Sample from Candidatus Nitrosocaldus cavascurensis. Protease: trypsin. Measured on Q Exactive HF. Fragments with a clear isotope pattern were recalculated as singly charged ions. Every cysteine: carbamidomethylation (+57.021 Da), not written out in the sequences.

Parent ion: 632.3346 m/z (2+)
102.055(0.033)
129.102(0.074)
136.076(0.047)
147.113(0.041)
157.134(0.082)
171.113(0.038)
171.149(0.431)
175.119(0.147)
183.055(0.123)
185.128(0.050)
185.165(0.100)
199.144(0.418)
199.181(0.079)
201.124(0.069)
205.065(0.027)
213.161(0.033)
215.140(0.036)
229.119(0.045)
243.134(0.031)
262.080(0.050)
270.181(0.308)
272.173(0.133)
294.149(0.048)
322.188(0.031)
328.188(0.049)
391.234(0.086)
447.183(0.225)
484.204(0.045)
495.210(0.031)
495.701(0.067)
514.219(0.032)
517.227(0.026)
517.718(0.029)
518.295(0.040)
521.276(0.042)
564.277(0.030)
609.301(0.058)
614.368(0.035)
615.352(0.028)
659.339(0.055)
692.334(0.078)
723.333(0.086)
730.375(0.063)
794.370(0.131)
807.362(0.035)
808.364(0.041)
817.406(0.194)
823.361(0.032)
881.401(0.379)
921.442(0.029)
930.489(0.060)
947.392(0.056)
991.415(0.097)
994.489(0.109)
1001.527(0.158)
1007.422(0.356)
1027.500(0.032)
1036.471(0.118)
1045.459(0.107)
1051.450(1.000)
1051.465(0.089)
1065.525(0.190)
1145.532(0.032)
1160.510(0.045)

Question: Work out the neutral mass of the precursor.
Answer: 1262.655 Da, where the mass equals 2 times (m/z − 1.00728).

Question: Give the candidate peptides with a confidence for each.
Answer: VVALSASDNLM[Oxidation]K
Estimated probability: 99%
Competing matches: n/a

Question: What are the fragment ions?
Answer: 129.10: y1-H2O | 147.11: y1 | 171.15: a2 | 199.14: b2 | 270.18: b3 | 294.15: y2 | 521.28: y4 | 659.34: y6-CH4SO | 723.33: y6 | 730.38: y7-CH4SO | 794.37: y7 | 817.41: y8-CH4SO | 881.40: y8 | 930.49: y9-CH4SO | 994.49: y9 | 1001.53: y10-CH4SO | 1065.53: y10

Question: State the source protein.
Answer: Putative [LysW]-L-2-aminoadipate/[LysW]-L-glutamate phosphate reductase (lysY, A0A2K5ARY9), residues 320 to 331.

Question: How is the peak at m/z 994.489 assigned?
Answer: You are looking at y9 at m/z 994.489, which corresponds to the last 9 residues (LSASDNLMK), charge 1+.